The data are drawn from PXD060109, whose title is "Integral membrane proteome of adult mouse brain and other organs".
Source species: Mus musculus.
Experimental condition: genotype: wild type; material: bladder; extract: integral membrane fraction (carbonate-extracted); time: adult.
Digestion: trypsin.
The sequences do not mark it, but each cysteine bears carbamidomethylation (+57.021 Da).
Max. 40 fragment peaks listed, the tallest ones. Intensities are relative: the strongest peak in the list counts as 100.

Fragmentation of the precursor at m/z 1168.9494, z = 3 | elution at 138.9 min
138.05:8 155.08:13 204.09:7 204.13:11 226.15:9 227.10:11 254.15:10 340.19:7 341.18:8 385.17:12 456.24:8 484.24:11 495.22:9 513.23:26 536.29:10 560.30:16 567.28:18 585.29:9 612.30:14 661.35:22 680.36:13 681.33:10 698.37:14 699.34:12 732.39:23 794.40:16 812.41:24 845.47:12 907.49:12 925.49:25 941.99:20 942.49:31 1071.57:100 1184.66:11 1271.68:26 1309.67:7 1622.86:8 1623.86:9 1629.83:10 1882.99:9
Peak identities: y2 +GK (204.13); y6 (560.30); y7 +T (661.35); y8 +A (732.39); y9 +I (845.47); y11 +PE (1071.57); y11(2+) (536.29); y12 +L (1184.66); y13 +S (1271.68); y17 (1629.83); y20(2+) +PGV (941.99); b9 (812.41); b10 +L (925.49); b14 (1309.67); b17 +VTL (1622.86); b9-18 (794.40); b10-18 (907.49); int PG (155.08); int PE (227.10); int PGV (254.15); int LPE (340.19); int PGVS (341.18); int PTGE (385.17); int PTGEV (484.24); int PGVSGD (513.23); int PTGEVT (585.29); y20(2+) M+1 (942.49); b17 M+1 (1623.86)
Likeliest peptide: GEGIGLDVALPTGEVTLPGVSGDVSLPEIATGGLEGK (90%)
PTMs: none
Elemental formula: C153H254N38O55
Precursor mass error: +0.5 ppm
Matched intensity: 79%
Backbone bonds with an ion: 13 of 36
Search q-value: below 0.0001
Protein match: AHNAK nucleoprotein (Ahnak, E9Q616)
Position in protein: 452-488
Residues whose order the peaks leave open: G1-A9, P11-E14, V15-L17, P18-V20, S21-V24, P27-E28, G32-E35, G36-K37